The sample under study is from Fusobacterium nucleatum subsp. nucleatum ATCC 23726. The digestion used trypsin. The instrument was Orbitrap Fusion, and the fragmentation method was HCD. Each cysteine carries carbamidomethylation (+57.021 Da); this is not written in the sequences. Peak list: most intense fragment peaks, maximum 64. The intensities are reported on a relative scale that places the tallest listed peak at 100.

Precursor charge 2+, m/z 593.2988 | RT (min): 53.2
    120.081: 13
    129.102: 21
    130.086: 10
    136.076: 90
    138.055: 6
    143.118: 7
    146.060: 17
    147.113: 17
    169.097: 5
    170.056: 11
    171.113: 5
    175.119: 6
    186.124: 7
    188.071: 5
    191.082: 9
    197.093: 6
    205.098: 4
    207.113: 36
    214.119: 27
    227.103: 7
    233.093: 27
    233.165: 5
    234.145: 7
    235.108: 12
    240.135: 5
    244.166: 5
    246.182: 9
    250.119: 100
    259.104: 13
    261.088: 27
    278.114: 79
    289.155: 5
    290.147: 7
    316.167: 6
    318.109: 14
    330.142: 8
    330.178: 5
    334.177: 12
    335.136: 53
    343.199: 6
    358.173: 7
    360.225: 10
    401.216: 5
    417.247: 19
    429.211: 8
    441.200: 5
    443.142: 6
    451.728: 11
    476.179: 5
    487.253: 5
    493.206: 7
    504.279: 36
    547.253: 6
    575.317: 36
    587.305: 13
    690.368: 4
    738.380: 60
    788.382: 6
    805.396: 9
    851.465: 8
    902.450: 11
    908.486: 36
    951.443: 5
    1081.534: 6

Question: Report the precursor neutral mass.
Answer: Subtract 1.00728 from the m/z and multiply the result by 2: 1184.583 Da.

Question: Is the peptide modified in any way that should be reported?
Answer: No, none to report.

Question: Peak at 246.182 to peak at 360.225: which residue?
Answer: The observed gap, 114.043, agrees with the residue mass of asparagine (N), 114.043.

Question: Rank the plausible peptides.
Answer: NYGIYASGNVK (prob. 99%)

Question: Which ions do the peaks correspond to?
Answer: y1-18 at 129.102; y1-17 at 130.086; immonium Y at 136.076; int GI-28 at 143.118; y1 at 147.113; int GI at 171.113; int NV-28 at 186.124; int YA-28 at 207.113; int NV at 214.119; int YA at 235.108; y2 at 246.182; a2 at 250.119; int SGN at 259.104; b2-17 at 261.088; b2 at 278.114; b3-17 at 318.109; int ASGN at 330.142; int YGI at 334.177; b3 at 335.136; y3-17 at 343.199; int SGNV at 358.173; y3 at 360.225; y4 at 417.247; y5-17 at 487.253; y5 at 504.279; y6 at 575.317; y7 at 738.380; y8 at 851.465; y9 at 908.486

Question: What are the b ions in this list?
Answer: b2 and b3.